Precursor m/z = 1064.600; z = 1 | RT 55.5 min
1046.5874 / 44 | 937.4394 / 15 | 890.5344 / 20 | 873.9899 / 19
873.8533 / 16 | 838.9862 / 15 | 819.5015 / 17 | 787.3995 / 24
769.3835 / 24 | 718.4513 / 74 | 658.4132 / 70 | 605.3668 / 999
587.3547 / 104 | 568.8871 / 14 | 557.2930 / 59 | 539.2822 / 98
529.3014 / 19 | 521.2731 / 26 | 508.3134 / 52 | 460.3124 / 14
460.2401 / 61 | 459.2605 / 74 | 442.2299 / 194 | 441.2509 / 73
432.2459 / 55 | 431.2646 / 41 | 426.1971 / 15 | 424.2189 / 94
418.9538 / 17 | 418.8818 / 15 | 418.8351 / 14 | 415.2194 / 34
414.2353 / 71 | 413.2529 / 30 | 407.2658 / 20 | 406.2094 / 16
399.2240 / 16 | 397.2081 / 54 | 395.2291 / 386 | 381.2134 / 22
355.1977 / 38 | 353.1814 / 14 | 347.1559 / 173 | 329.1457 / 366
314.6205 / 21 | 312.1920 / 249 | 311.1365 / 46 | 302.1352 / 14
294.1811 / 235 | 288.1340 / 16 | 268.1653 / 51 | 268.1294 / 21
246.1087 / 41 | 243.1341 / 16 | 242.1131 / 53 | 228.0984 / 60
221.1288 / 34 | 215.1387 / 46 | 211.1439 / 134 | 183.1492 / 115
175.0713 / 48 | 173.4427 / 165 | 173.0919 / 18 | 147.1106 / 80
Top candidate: SSATLPITFK, probability 99%
Modifications: none
Chemical formula: C49H81N11O15
Matched intensity: 67%
Bonds covered: 8 of 9
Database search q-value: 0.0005
Assignments:
1046.5874 / 44 = prec-18 | 937.4394 / 15 = unassigned | 890.5344 / 20 = y8 | 873.9899 / 19 = unassigned
873.8533 / 16 = unassigned | 838.9862 / 15 = unassigned | 819.5015 / 17 = y7 | 787.3995 / 24 = unassigned
769.3835 / 24 = unassigned | 718.4513 / 74 = y6 | 658.4132 / 70 = unassigned | 605.3668 / 999 = y5
587.3547 / 104 = y5-18 | 568.8871 / 14 = unassigned | 557.2930 / 59 = b6 | 539.2822 / 98 = b6-18
529.3014 / 19 = a6 | 521.2731 / 26 = unassigned | 508.3134 / 52 = y4 | 460.3124 / 14 = unassigned
460.2401 / 61 = b5 | 459.2605 / 74 = int. PITF | 442.2299 / 194 = b5-18 | 441.2509 / 73 = unassigned
432.2459 / 55 = a5 | 431.2646 / 41 = unassigned | 426.1971 / 15 = unassigned | 424.2189 / 94 = unassigned
418.9538 / 17 = unassigned | 418.8818 / 15 = unassigned | 418.8351 / 14 = unassigned | 415.2194 / 34 = unassigned
414.2353 / 71 = unassigned | 413.2529 / 30 = unassigned | 407.2658 / 20 = unassigned | 406.2094 / 16 = unassigned
399.2240 / 16 = unassigned | 397.2081 / 54 = unassigned | 395.2291 / 386 = y3 | 381.2134 / 22 = unassigned
355.1977 / 38 = unassigned | 353.1814 / 14 = unassigned | 347.1559 / 173 = b4 | 329.1457 / 366 = unassigned
314.6205 / 21 = unassigned | 312.1920 / 249 = int. TLP | 311.1365 / 46 = unassigned | 302.1352 / 14 = unassigned
294.1811 / 235 = y2 | 288.1340 / 16 = unassigned | 268.1653 / 51 = unassigned | 268.1294 / 21 = unassigned
246.1087 / 41 = b3 | 243.1341 / 16 = unassigned | 242.1131 / 53 = unassigned | 228.0984 / 60 = unassigned
221.1288 / 34 = unassigned | 215.1387 / 46 = int. TL | 211.1439 / 134 = int. LP | 183.1492 / 115 = int. LP-28
175.0713 / 48 = b2 | 173.4427 / 165 = unassigned | 173.0919 / 18 = int. AT | 147.1106 / 80 = y1

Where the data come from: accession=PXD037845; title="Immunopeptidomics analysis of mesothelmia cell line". Taxon: Homo sapiens. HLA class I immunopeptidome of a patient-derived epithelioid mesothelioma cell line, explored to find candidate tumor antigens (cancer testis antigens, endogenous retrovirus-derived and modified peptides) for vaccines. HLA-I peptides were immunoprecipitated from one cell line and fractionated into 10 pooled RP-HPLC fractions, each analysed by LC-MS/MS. Enzyme field: none; sample not digested. The measurements were made on Orbitrap Fusion.